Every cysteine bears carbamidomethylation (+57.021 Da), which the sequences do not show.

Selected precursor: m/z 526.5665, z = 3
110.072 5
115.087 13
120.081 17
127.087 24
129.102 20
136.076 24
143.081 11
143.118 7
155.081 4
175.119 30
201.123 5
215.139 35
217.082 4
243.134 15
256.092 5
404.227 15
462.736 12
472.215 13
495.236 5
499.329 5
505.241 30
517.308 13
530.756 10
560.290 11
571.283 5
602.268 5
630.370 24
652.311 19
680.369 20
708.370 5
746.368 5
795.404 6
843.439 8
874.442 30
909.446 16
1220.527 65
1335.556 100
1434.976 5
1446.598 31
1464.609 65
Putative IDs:
1. LEDCADEDELGRR (confident)
Molecular formula: C61H100N20O27S | Theoretical neutral mass: 1576.6787 Da | Mass error: -0.7 ppm | Explained intensity: 56% | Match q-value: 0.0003 | From protein: Bifunctional glutamine synthetase adenylyltransferase/adenylyl-removing enzyme (glnE, Q9HUF4) | Protein's organism: Pseudomonas aeruginosa | Measured neutral mass: 1576.678 Da
Annotated peaks:
110.072 5 n/a
115.087 13 n/a
120.081 17 n/a
127.087 24 n/a
129.102 20 n/a
136.076 24 n/a
143.081 11 n/a
143.118 7 n/a
155.081 4 n/a
175.119 30 y1
201.123 5 n/a
215.139 35 a2
217.082 4 n/a
243.134 15 b2
256.092 5 n/a
404.227 15 n/a
462.736 12 n/a
472.215 13 n/a
495.236 5 y8++
499.329 5 n/a
505.241 30 n/a
517.308 13 n/a
530.756 10 y9++
560.290 11 n/a
571.283 5 n/a
602.268 5 y10-NH3++
630.370 24 y5
652.311 19 n/a
680.369 20 n/a
708.370 5 n/a
746.368 5 n/a
795.404 6 n/a
843.439 8 n/a
874.442 30 y7
909.446 16 n/a
1220.527 65 y10
1335.556 100 y11
1434.976 5 n/a
1446.598 31 y12-H2O
1464.609 65 y12

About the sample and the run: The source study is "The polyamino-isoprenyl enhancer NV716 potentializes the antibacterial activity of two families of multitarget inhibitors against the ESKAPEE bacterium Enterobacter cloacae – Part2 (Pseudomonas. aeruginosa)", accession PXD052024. Species sampled: Pseudomonas aeruginosa BWHPSA046. Sample details: strain: PAO1; material: total cell lysate; extract: streptavidin enrichment of desthiobiotin-clicked proteins. Protein cleavage by trypsin. The instrument used was Q Exactive Plus. Processing: isotope clusters collapsed and converted to charge 1; other peaks left as measured.